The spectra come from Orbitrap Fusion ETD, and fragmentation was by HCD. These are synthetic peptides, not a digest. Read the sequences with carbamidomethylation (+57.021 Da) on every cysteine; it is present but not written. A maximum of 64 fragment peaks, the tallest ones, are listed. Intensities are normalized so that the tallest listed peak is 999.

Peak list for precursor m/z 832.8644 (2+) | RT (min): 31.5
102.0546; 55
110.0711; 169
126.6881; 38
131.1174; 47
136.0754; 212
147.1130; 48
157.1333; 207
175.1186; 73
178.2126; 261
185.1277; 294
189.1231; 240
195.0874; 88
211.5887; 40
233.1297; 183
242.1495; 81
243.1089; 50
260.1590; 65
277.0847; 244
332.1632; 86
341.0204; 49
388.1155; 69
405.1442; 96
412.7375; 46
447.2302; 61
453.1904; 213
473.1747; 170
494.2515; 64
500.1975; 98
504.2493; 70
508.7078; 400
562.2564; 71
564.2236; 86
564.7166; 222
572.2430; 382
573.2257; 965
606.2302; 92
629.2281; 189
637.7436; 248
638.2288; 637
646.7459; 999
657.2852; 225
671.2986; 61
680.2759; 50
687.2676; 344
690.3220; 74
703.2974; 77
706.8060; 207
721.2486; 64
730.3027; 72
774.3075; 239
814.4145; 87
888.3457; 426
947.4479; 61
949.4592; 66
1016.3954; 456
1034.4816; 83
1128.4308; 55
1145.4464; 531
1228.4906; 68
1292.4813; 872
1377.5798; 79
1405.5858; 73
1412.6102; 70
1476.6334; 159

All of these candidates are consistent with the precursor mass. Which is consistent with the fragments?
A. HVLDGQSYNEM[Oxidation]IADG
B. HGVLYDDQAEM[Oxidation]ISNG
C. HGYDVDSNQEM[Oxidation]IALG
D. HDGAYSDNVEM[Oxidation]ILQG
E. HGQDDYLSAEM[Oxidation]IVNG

C, sequence HGYDVDSNQEM[Oxidation]IALG.

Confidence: 99%
Annotation:
b11^2+ 646.7459
b10^2+ 573.2257
b11 1292.4813
b11-17^2+ 638.2288
b10 1145.4464
b9 1016.3954
b8 888.3457
b9^2+ 508.7078
b5 572.2430
b6 687.2676
internal-IA 185.1277
b11-18^2+ 637.7436
internal-EM[Oxidation] 277.0847
y2 189.1231
b7 774.3075
b10-17^2+ 564.7166
immonium Y 136.0754
internal-IA-28 157.1333
b4 473.1747
immonium H 110.0711
b9-17^2+ 500.1975
internal-QEM[Oxidation] 405.1442
b2 195.0874
internal-M[Oxidation]IA 332.1632
b10-18^2+ 564.2236
y3-18 242.1495
a12 1377.5798
b12^2+ 703.2974
b12 1405.5858
b13-17^2+ 730.3027
b13-64 1412.6102
b11-64 1228.4906
y3 260.1590
b10-17 1128.4308
immonium E 102.0546
internal-NQ 243.1089